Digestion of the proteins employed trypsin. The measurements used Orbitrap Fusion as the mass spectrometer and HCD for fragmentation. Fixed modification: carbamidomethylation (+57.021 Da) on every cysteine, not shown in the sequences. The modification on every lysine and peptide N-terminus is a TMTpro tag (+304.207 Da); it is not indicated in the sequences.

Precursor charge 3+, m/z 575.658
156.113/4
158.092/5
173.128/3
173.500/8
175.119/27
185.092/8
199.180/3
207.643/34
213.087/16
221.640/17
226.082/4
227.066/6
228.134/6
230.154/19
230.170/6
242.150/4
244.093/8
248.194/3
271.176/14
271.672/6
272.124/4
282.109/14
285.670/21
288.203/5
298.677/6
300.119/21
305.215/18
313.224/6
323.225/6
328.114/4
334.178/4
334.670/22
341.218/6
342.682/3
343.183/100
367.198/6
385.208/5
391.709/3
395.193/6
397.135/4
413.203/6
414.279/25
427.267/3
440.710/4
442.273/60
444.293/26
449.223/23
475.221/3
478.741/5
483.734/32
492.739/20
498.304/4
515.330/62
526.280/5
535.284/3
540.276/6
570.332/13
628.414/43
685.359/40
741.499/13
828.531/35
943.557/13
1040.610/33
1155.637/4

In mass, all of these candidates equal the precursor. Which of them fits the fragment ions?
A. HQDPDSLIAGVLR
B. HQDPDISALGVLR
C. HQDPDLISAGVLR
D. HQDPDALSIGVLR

HQDPDSLIAGVLR, labeled A.

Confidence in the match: 99%
Interpreted peaks: 175.12 (y(1)), 288.20 (y(2)), 444.29 (y(4)), 515.33 (y(5)), 628.41 (y(6)), 741.50 (y(7)), 828.53 (y(8)), 943.56 (y(9)), 1040.61 (y(10)), 1155.64 (y(11)), 442.27 (b(1)), 221.64 (b(1)^2), 570.33 (b(2)), 285.67 (b(2)^2), 685.36 (b(3)), 343.18 (b(3)^2), 391.71 (b(4)^2), 449.22 (b(5)^2), 492.74 (b(6)^2), 158.09 (y(1)-NH3), 271.18 (y(2)-NH3), 427.27 (y(4)-NH3), 498.30 (y(5)-NH3), 334.18 (b(3)-H2O^2), 334.67 (b(3)-NH3^2), 440.71 (b(5)-NH3^2), 483.73 (b(6)-H2O^2), 540.28 (b(7)-H2O^2), 414.28 (a(1)), 185.09 (int(DP-CO)), 213.09 (int(DP)), 228.13 (int(AGV)), 242.15 (int(IAG)), 244.09 (int(QD)), 282.11 (int(PDS-H2O)), 300.12 (int(PDS)), 328.11 (int(DPD)), 341.22 (int(IAGV)), 413.20 (int(PDSL)), 305.22 (intact tag)